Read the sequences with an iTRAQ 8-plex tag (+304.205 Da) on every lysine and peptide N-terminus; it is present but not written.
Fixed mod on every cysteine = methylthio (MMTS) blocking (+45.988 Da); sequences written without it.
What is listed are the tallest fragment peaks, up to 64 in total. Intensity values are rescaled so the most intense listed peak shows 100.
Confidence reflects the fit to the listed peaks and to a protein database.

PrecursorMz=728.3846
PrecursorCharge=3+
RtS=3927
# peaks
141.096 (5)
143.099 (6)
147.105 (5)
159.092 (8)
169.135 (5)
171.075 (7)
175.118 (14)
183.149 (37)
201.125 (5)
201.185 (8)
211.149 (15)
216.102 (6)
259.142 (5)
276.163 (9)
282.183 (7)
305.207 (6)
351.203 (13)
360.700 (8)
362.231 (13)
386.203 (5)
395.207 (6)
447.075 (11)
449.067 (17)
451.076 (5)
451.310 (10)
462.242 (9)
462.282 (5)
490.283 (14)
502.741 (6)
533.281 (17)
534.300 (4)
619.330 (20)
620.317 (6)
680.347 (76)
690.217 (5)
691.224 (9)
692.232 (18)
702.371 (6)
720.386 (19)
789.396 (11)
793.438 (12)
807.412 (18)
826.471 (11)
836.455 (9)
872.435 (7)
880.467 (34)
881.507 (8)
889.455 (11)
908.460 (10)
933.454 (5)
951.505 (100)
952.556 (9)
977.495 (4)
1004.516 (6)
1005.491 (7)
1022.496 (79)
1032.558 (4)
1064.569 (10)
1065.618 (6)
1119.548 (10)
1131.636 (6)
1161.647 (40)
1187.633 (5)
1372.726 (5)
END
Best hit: GQETSTNPIASIFAWTR, probability 99%
Modifications: only the fixed ones | Theoretical neutral mass: 2182.1325 Da | Precursor mass error: -0.3 ppm | Explained intensity: 62% | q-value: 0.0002 | Source protein: Isocitrate dehydrogenase [NADP] cytoplasmic (IDH1, O75874) | Position in protein: 322-338 | Species: Homo sapiens | Measured neutral mass: 2182.132 Da
Peaks accounted for: 951.505 = y8, 1022.496 = b7, 680.347 = y5, 1161.647 = y10, 880.467 = y7, 619.330 = b3, 720.386 = b4, 807.412 = b5, 533.281 = y4, 490.283 = b2, 175.118 = y1, 362.231 = b1, 793.438 = y6, 789.396 = b5-18, 1119.548 = b8, 908.460 = b6, 1064.569 = y9, 462.242 = y3, 276.163 = y2, 159.092 = imm. W, 1005.491 = b7-17, 702.371 = b4-18, 259.142 = y2-17, 1372.726 = b11-18

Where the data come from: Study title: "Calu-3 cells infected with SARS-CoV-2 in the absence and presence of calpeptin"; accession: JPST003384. Taxonomy: Homo sapiens. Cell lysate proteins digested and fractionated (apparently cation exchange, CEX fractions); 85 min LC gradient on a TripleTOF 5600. Sample details: strain: Calu-3; material: cells. Protein digestion was performed with trypsin. Spectrometer: TripleTOF 5600.